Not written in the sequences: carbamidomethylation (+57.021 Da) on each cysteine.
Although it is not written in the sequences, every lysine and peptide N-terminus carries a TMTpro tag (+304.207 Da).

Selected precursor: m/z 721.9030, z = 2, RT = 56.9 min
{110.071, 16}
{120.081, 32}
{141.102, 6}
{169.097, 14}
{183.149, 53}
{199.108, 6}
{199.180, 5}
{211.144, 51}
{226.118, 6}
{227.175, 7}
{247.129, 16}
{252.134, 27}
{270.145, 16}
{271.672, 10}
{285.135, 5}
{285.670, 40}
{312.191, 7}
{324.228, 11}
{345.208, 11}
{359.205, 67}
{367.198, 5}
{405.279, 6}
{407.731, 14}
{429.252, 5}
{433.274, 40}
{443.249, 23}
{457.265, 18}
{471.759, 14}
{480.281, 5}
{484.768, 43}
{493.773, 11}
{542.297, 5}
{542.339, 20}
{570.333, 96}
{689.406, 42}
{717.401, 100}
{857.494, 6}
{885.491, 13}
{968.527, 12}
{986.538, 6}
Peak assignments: {"247.129": "y2 +LD", "457.265": "y4 +PL", "433.274": "b1 +Q", "570.333": "b2 +H", "717.401": "b3 +F", "885.491": "b5 +PA", "443.249": "b5^2+", "986.538": "b6 +T", "493.773": "b6^2+", "542.297": "b7^2+ +P", "968.527": "b6-H2O", "484.768": "b6-H2O^2+", "405.279": "a1", "542.339": "a2", "689.406": "a3", "857.494": "a5", "141.102": "int PA-CO", "169.097": "int PA", "183.149": "int PL-CO", "199.108": "int TP", "199.180": "int LL-CO", "211.144": "int PL", "227.175": "int LL", "252.134": "int PAT-H2O", "270.145": "int PAT", "285.135": "int HF", "312.191": "int TPL", "324.228": "int PLL", "367.198": "int PATP", "480.281": "int PATPL", "110.071": "imm. H", "120.081": "imm. F"}
Proposed peptide: QHFPATPLLD [firm, 99%]
Elemental formula: C61[13C]7H104N14[15N]2O18; Theoretical neutral mass: 1441.7890 Da; Backbone bonds with an ion: 7 of 9; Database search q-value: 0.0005; Organism: Homo sapiens; Cleavage: one end was not made by the enzyme; Order not shown by the fragments: P4-A5, L9-D10

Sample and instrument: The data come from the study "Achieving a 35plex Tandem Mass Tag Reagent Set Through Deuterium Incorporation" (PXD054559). The origin of the sample is Homo sapiens. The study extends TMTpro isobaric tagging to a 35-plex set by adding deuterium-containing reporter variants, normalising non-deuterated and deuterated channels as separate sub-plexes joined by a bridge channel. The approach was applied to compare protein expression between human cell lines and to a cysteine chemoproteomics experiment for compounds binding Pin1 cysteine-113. Conditions of this sample: material: cells. The proteins underwent trypsin digestion. Fragmentation was carried out by HCD.